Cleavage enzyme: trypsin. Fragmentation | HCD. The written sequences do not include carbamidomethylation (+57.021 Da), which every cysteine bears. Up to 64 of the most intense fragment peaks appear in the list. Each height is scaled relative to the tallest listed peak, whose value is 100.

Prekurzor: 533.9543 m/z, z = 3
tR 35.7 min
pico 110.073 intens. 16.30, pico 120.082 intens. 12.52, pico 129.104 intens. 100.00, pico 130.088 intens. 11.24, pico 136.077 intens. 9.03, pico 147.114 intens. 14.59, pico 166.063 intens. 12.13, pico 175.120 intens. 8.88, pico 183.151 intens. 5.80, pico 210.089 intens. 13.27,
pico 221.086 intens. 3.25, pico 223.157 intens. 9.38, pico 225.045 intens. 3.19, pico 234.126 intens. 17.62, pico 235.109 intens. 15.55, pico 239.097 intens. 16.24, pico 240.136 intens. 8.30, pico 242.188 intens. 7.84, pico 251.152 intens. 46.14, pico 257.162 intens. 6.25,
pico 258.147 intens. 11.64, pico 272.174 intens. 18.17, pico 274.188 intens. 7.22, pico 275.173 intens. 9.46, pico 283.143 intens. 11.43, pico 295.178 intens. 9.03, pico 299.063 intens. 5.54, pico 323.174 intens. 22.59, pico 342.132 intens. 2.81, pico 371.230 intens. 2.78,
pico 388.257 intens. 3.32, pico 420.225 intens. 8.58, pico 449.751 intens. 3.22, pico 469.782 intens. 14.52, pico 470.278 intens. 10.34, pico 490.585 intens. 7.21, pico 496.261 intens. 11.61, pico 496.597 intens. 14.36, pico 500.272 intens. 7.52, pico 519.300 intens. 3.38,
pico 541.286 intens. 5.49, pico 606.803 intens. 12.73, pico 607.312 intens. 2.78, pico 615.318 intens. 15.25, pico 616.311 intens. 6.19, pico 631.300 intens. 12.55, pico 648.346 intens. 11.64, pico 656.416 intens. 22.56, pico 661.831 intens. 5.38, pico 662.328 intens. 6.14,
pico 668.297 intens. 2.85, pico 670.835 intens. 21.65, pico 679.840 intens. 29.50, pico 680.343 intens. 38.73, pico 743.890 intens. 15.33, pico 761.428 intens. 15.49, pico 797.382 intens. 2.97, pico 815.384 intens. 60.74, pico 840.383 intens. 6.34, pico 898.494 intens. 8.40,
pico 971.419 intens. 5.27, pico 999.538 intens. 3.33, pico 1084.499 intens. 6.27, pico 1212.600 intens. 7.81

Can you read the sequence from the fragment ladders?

The precursor sits at m/z 533.9543 with charge 3+, so the neutral mass is 1598.841 Da.

The y series is read from the C-terminus and starts from water plus a proton (19.018):
y1 147.114: +128.096 = K
y2 275.173: +128.059 = Q
y3 388.257: +113.084 = L/I
y4 519.300: +131.043 = M
y5 648.346: +129.046 = E
y6 761.428: +113.082 = L/I
y7 898.494: +137.066 = H
y8 999.538: +101.044 = T
From the final y ion to the full peptide (MH+): 600.31 = a gap, left open

b ladder, starting at 1.007 for a proton, read from the N-terminus:
b2 242.188: +241.181 = a mass that would fit K + L/I
b3 371.230: +129.042 = E
b? 1212.600: +841.370 = a gap, left open
Spacing between the final b ion and MH+ minus water: 369.24 = a gap, left open

b 371.230 plus y 999.538 differs from the neutral mass plus two protons by 230.09 = a mass that would fit E + T

Sequence with mass gaps: [gap 241.181]E[gap 230.09]THLEMLQK. Read L as L or I.

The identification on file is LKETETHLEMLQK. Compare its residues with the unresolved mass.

241.181 = LK (calculated 241.179)
230.09 = TE (calculated 230.090)
Peptide mass: 1598.834 Da (calculated).

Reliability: confident
Ions assigned: imm(H) (110.073); y1-H2O (129.104); y1-NH3 (130.088); y1 (147.114); b2 (242.188); y2-H2O (257.162); y2-NH3 (258.147); y2 (275.173); b3 (371.230); y3 (388.257); b7^2+ (420.225); y7^2+ (449.751); y12^3+ (496.261); y12^3+ isotope (496.597); y8^2+ (500.272); y4 (519.300); b9^2+ (541.286); b10^2+ (606.803); y10^2+ (615.318); y5 (648.346); y11-H2O^2+ (670.835); y11^2+ (679.840); y11^2+ isotope (680.343); y12^2+ (743.890); y6 (761.428); y7 (898.494); y8 (999.538); b10 (1212.600)